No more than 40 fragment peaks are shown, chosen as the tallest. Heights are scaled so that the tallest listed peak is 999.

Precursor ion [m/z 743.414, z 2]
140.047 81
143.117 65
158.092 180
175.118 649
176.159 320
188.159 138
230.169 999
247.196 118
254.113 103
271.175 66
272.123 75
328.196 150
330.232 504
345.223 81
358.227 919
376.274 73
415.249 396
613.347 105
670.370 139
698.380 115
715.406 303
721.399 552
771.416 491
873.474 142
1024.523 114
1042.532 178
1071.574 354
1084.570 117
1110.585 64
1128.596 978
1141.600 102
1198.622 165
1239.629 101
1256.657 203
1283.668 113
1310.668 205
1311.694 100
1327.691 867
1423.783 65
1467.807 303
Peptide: (+229.16)-QGPTGTP(+15.99)GTVGLR, 0.70
Ion assignments:
175.118 y1
345.223 y3
715.406 y7
873.474 y9
1071.574 y11
1128.596 y12
358.227 b1
415.249 b2
613.347 b4
670.370 b5
771.416 b6
1042.532 b9
1141.600 b10
1198.622 b11
1311.694 b12
158.092 y1-NH3
271.175 y2-NH3
328.196 y3-NH3
698.380 y7-NH3
1110.585 y12-H2O
1024.523 b9-H2O
330.232 a1
254.113 int. GTP(+15.99)-H2O
272.123 int. GTP(+15.99)
230.169 whole tag

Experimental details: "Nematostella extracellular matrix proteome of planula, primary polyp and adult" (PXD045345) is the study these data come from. organism=Nematostella vectensis. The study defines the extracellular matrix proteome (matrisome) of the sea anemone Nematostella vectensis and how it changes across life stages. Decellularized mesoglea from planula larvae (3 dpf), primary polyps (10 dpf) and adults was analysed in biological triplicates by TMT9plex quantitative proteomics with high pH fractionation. Experimental condition: material: decellularized mesoglea (extracellular matrix). Enzyme: trypsin. MS/MS acquired on Q Exactive.